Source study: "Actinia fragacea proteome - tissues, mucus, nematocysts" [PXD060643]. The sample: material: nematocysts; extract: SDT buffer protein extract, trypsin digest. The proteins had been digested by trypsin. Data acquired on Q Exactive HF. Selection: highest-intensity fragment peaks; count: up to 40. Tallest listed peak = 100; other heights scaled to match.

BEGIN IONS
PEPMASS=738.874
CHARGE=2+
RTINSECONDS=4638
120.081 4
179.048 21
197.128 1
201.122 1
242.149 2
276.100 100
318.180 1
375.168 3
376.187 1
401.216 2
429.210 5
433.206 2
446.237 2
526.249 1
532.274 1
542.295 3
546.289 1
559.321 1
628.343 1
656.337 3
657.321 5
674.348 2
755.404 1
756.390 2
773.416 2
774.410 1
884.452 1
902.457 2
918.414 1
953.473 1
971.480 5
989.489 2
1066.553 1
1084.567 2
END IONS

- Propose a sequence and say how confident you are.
  QLGFLDVESIVPC(+57.02)
Conf.: firm, 99%

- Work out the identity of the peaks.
  120.081 (immonium F); 179.048 (y1); 197.128 (VP internal); 201.122 (SI internal); 242.149 (b2); 276.100 (y2); 318.180 (LGF internal); 375.168 (y3); 376.187 (FLD internal); 429.210 (b4-NH3); 433.206 (GFLD internal); 446.237 (b4); 542.295 (b5-NH3); 559.321 (b5); 656.337 (b6-H2O); 657.321 (b6-NH3); 674.348 (b6); 755.404 (b7-H2O); 756.390 (b7-NH3); 773.416 (b7); 884.452 (b8-H2O); 902.457 (b8); 918.414 (y8); 971.480 (b9-H2O); 989.489 (b9); 1084.567 (b10-H2O)

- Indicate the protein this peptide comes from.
  Deleted in malignant brain tumors 1 protein-like isoform X1 (LOC116287703, A0A6P8H1H4, Actinia tenebrosa), residues 354 to 366.